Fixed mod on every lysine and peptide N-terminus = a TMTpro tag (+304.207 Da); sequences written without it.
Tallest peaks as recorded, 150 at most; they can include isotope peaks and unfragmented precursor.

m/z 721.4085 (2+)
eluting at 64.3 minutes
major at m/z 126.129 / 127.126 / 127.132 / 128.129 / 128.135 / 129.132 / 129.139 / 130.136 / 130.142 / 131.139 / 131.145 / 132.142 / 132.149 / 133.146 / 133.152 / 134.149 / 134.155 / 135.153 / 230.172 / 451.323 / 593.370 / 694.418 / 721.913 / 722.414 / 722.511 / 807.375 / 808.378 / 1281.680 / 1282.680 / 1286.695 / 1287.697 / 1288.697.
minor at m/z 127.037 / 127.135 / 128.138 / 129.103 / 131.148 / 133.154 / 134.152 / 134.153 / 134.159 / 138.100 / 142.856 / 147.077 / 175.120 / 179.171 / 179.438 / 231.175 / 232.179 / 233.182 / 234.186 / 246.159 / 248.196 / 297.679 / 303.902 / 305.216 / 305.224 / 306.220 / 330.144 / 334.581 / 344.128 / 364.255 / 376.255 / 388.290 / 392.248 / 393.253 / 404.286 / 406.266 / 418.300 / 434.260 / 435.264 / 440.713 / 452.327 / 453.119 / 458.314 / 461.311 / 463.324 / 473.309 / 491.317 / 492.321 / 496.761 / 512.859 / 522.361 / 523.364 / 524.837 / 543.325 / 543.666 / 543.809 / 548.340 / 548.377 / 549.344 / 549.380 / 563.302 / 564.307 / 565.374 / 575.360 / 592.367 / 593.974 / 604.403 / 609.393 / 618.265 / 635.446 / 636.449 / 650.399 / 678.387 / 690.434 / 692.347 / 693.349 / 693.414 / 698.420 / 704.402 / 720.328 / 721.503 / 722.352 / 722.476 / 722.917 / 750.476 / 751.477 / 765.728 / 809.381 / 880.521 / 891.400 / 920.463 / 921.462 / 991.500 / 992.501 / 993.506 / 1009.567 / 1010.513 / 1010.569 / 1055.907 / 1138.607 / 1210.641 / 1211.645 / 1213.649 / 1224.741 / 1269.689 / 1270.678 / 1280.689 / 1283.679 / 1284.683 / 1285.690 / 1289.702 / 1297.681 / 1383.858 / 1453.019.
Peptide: EEEDLAK
Conf.: 98%
Other candidates: none found
Mass error: +4.7 ppm
Explained intensity: 67%
Backbone bonds with an ion: 6 of 6
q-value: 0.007
From protein: Signal transducing adapter molecule 1 (Stam, P70297)
Organism: Mus musculus
Precursor neutral mass: 1440.802 Da
Order not shown by the fragments: none
Ion assignments: reporter ion = 126.129 | reporter ion = 127.126 | reporter ion = 127.132 | reporter ion = 127.135 | reporter ion = 128.129 | reporter ion = 128.135 | reporter ion = 128.138 | reporter ion = 129.132 | reporter ion = 129.139 | reporter ion = 130.136 | reporter ion = 130.142 | reporter ion = 131.139 | reporter ion = 131.145 | reporter ion = 131.148 | reporter ion = 132.142 | reporter ion = 132.149 | reporter ion = 133.146 | reporter ion = 133.152 | reporter ion = 133.154 | reporter ion = 134.149 | reporter ion = 134.152 | reporter ion = 134.153 | reporter ion = 134.155 | reporter ion = 134.159 | reporter ion = 135.153 | intact tag = 305.216 | intact tag M+1 = 306.220 | a1 = 406.266 | b1 = 434.260 | b1 M+1 = 435.264 | y1 = 451.323 | y1 M+1 = 452.327 | y2 = 522.361 | y2 M+1 = 523.364 | b2 = 563.302 | b2 M+1 = 564.307 | y3 = 635.446 | y3 M+1 = 636.449 | b3 = 692.347 | y4 = 750.476 | b4 = 807.375 | b5 = 920.463 | b6 = 991.500

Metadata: Organism: Mus musculus. Proteins were cut into peptides with trypsin. Fragmentation: HCD; instrument: Orbitrap Exploris 480.